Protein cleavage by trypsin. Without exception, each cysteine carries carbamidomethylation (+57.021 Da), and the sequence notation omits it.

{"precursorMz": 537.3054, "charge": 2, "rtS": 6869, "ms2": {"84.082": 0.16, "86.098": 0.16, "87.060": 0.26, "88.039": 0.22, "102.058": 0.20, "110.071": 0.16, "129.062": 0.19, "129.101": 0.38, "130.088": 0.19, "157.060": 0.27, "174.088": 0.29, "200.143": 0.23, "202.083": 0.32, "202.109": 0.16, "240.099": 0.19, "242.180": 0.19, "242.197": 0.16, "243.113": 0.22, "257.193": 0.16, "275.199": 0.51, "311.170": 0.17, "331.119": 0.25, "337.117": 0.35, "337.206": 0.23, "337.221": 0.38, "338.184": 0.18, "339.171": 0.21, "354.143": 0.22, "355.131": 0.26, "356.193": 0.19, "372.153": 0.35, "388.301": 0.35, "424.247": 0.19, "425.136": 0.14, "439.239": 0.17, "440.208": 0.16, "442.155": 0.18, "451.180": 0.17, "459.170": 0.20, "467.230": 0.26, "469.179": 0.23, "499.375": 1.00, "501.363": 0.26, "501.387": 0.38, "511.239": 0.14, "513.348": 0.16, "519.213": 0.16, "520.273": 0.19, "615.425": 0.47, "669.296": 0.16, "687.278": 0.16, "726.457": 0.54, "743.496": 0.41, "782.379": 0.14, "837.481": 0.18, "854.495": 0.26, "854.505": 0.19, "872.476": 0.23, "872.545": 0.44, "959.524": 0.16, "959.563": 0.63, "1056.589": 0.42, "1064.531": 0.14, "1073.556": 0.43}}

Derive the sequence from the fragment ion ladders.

Precursor: m/z 537.3054; charge: 2+; neutral mass: 1072.596 Da.

y ions: C-terminus first, starting mass water plus a proton (19.018):
y2 275.199: +256.181 = a gap consistent with K + K
y3 388.301: +113.102 = L/I
y4 501.387: +113.086 = L/I
y5 615.425: +114.038 = N
y6 743.496: +128.071 = Q
y7 872.545: +129.049 = E
y8 959.563: +87.018 = S
Intact peptide (MH+) less the final y ion: 114.04 = N

b series, reading in from the N-terminus, initial value a proton (1.007):
b2 202.083: +201.076 = a gap that may be N + S (this step gives no order)
b3 331.119: +129.036 = E
b4 459.170: +128.051 = Q

Combined: NSEQNLL(256.181 Da). These steps give only the mass of each gap. Mass does not tell L from I, so L stands for either.

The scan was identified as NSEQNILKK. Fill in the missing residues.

The gap of 256.181 is KK, calculated 256.190.
Its calculated mass is 1072.588 Da, and the precursor gives 1072.596.

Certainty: high
Annotated peaks: 84.08 is immonium K-NH3; 86.10 is immonium L/I; 102.06 is immonium E; 129.10 is y1-H2O; 130.09 is y1-NH3; 174.09 is a2; 202.08 is b2; 275.20 is y2; 331.12 is b3; 354.14 is int(EQN-H2O); 356.19 is int(QNI); 372.15 is int(EQN); 388.30 is y3; 442.16 is b4-NH3; 459.17 is b4; 501.39 is y4; 615.43 is y5; 669.30 is b6-NH3; 726.46 is y6-NH3; 743.50 is y6; 782.38 is b7-NH3; 854.51 is y7-H2O; 872.55 is y7; 959.56 is y8